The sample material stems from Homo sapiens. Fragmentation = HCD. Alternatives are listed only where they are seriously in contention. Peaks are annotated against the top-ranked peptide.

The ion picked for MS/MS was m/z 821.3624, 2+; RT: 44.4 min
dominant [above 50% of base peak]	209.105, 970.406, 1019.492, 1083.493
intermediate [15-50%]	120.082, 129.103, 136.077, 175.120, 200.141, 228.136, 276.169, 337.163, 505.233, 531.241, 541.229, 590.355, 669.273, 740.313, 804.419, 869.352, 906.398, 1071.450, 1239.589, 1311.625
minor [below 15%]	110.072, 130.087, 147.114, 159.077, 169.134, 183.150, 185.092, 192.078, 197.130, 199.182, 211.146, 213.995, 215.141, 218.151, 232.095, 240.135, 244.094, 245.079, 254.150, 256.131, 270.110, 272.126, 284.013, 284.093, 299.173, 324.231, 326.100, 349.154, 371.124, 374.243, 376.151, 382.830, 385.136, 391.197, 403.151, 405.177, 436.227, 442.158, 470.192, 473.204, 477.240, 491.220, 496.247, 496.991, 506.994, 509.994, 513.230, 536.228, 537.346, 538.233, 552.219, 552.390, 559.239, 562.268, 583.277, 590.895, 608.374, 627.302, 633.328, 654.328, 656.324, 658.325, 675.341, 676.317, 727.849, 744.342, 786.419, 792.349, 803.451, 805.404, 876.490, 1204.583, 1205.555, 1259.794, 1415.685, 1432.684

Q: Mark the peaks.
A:
159.077,b2
175.120,y1
270.110,b3-H2O
272.126,internal-DGV
276.169,y2
385.136,b4-H2O
391.197,y3
403.151,b4
442.158,b5-H2O
538.233,y4
541.229,b6-H2O
559.239,b6
583.277,y10-NH3(2+)
669.273,y5
676.317,y6-CH4SO
740.313,y6
869.352,y7
970.406,y8
1019.492,y9-CH4SO
1083.493,y9
1239.589,y11

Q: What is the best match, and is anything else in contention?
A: ASEDGVLTEAMM[Oxidation]DTR
Confidence: 0.90
Runners-up: ASEDGVLTEAM[Oxidation]MDTR [0.05]
These differ only in where the modification sits.